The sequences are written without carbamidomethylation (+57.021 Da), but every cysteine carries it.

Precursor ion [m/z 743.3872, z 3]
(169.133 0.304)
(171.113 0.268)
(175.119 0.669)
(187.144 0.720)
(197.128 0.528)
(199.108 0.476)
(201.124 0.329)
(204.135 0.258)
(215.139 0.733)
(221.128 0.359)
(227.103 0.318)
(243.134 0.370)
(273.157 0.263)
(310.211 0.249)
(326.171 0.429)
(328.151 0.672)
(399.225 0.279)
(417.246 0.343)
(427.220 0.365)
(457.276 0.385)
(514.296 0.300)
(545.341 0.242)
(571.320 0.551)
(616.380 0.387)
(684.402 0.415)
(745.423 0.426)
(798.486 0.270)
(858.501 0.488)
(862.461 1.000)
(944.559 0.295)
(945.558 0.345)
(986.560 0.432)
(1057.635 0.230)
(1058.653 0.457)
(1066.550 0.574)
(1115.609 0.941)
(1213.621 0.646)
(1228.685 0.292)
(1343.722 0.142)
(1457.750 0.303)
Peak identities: {"y1 +R": 175.12, "y3 +LE": 417.25, "y4 +K": 545.34, "y5 +A": 616.38, "y6 +E": 745.42, "y7 +L": 858.50, "y8 +Q": 986.56, "y9 +E": 1115.61, "y10 +I": 1228.69, "y11 +D": 1343.72, "y12 +N": 1457.75, "b2 +LT": 215.14, "b2-H2O": 197.13, "b3-H2O": 310.21, "a2": 187.14, "internal-LE": 243.13}
Putative peptide: LTLENAENDIEQLEAKLER 0.99
Formula: C94H158N26O36; Monoisotopic mass: 2227.1332 Da; Share of listed intensity explained: 43%; Protein match: BAR domain-containing protein (DPMN_130623, A0A9D4H7X8); Protein positions: 19-37; Protein's organism: Dreissena polymorpha

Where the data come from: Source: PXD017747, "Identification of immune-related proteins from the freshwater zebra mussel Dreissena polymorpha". Taxonomy: Dreissena polymorpha. The study looks for immune proteins of the zebra mussel Dreissena polymorpha by exposing pooled hemolymph ex vivo for 4 h to the protozoan Cryptosporidium parvum or to RNA poly I:C (a virus mimic), against unexposed controls. Hemocytes and plasma were analysed separately by label-free shotgun proteomics, with five replicates per condition and compartment. Cleaved with trypsin. Mass spectrometer: Q Exactive HF.